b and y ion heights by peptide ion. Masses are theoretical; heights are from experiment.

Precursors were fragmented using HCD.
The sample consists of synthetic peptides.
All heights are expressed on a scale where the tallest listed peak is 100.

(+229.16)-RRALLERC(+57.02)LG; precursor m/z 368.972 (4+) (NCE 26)
(181.462) 17 (b2+++)
(189.123) 7 (y2)
(205.141) 6 (b3+++)
(242.836) 16 (b4+++)
(280.531) 7 (b5+++)
(307.208) 3 (b3++)
(323.545) 17 (b6+++)
(375.579) 100 (b7+++)
(428.922) 64 (b8+++)
(466.617) 31 (b9+++)
(484.814) 20 (b6++)
(505.255) 22 (y4)
(562.864) 16 (b7++)
(634.298) 25 (y5)
(747.382) 18 (y6)
(860.466) 8 (y7)
(931.503) 7 (y8)

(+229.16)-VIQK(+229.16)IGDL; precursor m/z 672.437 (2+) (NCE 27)
(329.239) 14 (b1)
(442.323) 6 (b2)
(464.323) 8 (b4++)
(520.865) 14 (b5++)
(549.376) 7 (b6++)
(570.381) 3 (b3)
(606.889) 100 (b7++)
(774.492) 3 (y5)
(902.551) 3 (y6)
(1015.635) 8 (y7)

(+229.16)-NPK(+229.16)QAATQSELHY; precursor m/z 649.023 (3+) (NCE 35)
(182.081) 7 (y1)
(319.140) 48 (y2)
(344.213) 15 (b1)
(399.766) 6 (b3++)
(432.224) 3 (y3)
(441.266) 1 (b2)
(463.795) 9 (b4++)
(499.313) 15 (b5++)
(534.832) 21 (b6++)
(585.356) 19 (b7++)
(692.901) 29 (b9++)
(757.422) 100 (b10++)
(801.428) 3 (y12++)
(813.964) 31 (b11++)

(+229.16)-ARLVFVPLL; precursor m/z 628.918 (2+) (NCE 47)
(132.102) 8 (y1)
(245.186) 41 (y2)
(301.207) 17 (b1)
(335.234) 65 (b4++)
(342.239) 18 (y3)
(408.768) 100 (b5++)
(457.308) 42 (b2)
(458.303) 25 (b6++)
(506.829) 13 (b7++)
(570.393) 20 (b3)
(669.461) 44 (b4)
(816.529) 68 (b5)
(915.598) 14 (b6)

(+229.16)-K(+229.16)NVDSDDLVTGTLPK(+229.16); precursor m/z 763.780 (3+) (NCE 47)
(237.168) 4 (y2++)
(294.218) 5 (b1++)
(351.239) 11 (b2++)
(376.276) 35 (y1)
(400.773) 5 (b3++)
(458.287) 41 (b4++)
(473.328) 91 (y2)
(501.803) 4 (b5++)
(559.316) 29 (b6++)
(586.413) 4 (y3)
(587.428) 7 (b1)
(616.830) 100 (b7++)
(673.372) 5 (b8++)
(687.460) 2 (y4)
(701.471) 5 (b2)
(722.906) 1 (b9++)
(744.482) 3 (y5)
(800.539) 1 (b3)
(845.529) 2 (y6)
(915.566) 5 (b4)
(1117.625) 2 (b6)
(1232.652) 7 (b7)

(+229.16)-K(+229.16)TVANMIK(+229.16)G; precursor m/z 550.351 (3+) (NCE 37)
(294.218) 24 (b1++)
(344.742) 57 (b2++)
(394.276) 63 (b3++)
(429.794) 38 (b4++)
(433.297) 64 (y2)
(486.816) 100 (b5++)
(531.813) 17 (y8++)
(546.381) 34 (y3)
(552.336) 61 (b6++)
(587.428) 6 (b1)
(608.878) 14 (b7++)
(677.422) 22 (y4)
(688.476) 6 (b2)
(791.465) 21 (y5)
(858.581) 3 (b4)
(862.502) 24 (y6)
(961.570) 6 (y7)
(972.624) 12 (b5)
(1062.618) 11 (y8)
(1103.665) 10 (b6)
(1216.749) 5 (b7)

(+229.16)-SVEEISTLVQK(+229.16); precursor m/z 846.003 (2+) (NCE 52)
(317.202) 100 (b1)
(376.276) 19 (y1)
(416.271) 39 (b2)
(504.334) 9 (y2)
(545.313) 67 (b3)
(603.403) 4 (y3)
(674.356) 60 (b4)
(716.487) 1 (y4)
(787.440) 11 (b5)
(874.472) 8 (b6)
(975.520) 1 (b7)

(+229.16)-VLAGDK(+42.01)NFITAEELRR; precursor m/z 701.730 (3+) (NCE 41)
(175.119) 100 (y1)
(222.656) 13 (y3++)
(287.177) 10 (y4++)
(329.239) 63 (b1)
(387.217) 7 (y6++)
(428.260) 6 (b6++)
(437.741) 5 (y7++)
(442.323) 52 (b2)
(444.304) 11 (y3)
(485.282) 8 (b7++)
(513.360) 45 (b3)
(558.816) 12 (b8++)
(567.817) 6 (y9++)
(570.381) 21 (b4)
(573.347) 11 (y4)
(685.408) 90 (b5)
(709.891) 29 (y11++)
(773.426) 8 (y6)
(831.434) 21 (y14++)
(855.514) 34 (b6)
(874.474) 23 (y7)
(969.557) 42 (b7)
(987.558) 8 (y8)
(1116.625) 7 (b8)

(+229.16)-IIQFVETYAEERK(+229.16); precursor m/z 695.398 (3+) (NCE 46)
(266.692) 13 (y2++)
(331.213) 14 (y3++)
(343.254) 100 (b1)
(376.276) 54 (y1)
(395.735) 1 (y4++)
(431.253) 3 (y5++)
(456.338) 54 (b2)
(512.785) 3 (y6++)
(532.377) 10 (y2)
(563.309) 6 (y7++)
(584.397) 73 (b3)
(627.830) 2 (y8++)
(661.419) 9 (y3)
(677.364) 2 (y9++)
(731.465) 36 (b4)
(790.462) 4 (y4)
(814.928) 3 (y11++)
(830.534) 9 (b5)
(861.499) 4 (y5)
(871.470) 1 (y12++)
(959.576) 6 (b6)
(1024.562) 5 (y6)
(1060.624) 3 (b7)
(1125.610) 6 (y7)
(1254.653) 6 (y8)
(1353.721) 3 (y9)
(1500.790) 3 (y10)

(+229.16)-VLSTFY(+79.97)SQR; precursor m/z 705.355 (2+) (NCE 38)
(175.119) 73 (y1)
(303.178) 13 (y2)
(329.239) 100 (b1)
(390.210) 11 (y3)
(442.323) 51 (b2)
(529.355) 25 (b3)
(630.402) 37 (b4)
(633.239) 8 (y4)
(777.471) 40 (b5)
(780.308) 10 (y5)
(881.355) 14 (y6)
(968.387) 29 (y7)
(1020.500) 11 (b6)
(1081.471) 42 (y8)
(1107.532) 5 (b7)
(1235.591) 15 (b8)